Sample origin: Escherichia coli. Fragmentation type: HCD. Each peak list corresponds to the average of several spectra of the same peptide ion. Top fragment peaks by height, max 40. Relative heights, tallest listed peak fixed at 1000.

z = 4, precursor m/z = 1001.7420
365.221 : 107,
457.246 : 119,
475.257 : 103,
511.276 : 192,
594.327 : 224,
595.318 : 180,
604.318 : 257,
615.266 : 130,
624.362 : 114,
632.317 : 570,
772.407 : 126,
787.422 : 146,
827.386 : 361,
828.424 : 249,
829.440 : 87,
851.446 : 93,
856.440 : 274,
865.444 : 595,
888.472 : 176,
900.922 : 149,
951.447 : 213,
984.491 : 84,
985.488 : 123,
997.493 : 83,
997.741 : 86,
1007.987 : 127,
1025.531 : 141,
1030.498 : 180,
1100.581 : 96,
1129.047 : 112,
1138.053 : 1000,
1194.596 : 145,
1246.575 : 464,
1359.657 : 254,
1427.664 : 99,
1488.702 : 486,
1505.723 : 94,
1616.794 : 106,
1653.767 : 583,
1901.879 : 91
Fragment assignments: y4 511.28, y5 624.36, y6 787.42, y7 888.47, y8 1025.53, y12 1427.66, y14 1653.77, y14(2+) 827.39, y15(2+) 900.92, y16 1901.88, y16(2+) 951.45, y17(2+) 1007.99, y19(2+) 1138.05, y20(2+) 1194.60, b5 632.32, b9 1030.50, b11 1246.58, b12 1359.66, b13 1488.70, b14 1616.79, b15(2+) 865.44, y19-18(2+) 1129.05, b15-18(2+) 856.44, a5 604.32, p-17(4+) 997.49, int. PYIT 475.26, int. PVSDTD 615.27, p-17(4+) iso1 997.74
Peptide: DRFNVPVSDTDIEKLPYITFPEGSEEHTYLHAQR
Confidence: 99%
Modified residues: none | Calculated mass: 4002.9388 Da | Intensity explained: 82% | Backbone bonds with an ion: 17 of 33 | Stretches of unproven order: D1-V5, P6-D9, T10-D11, P16-Y17, P21-E22, G23-E26, H31-R34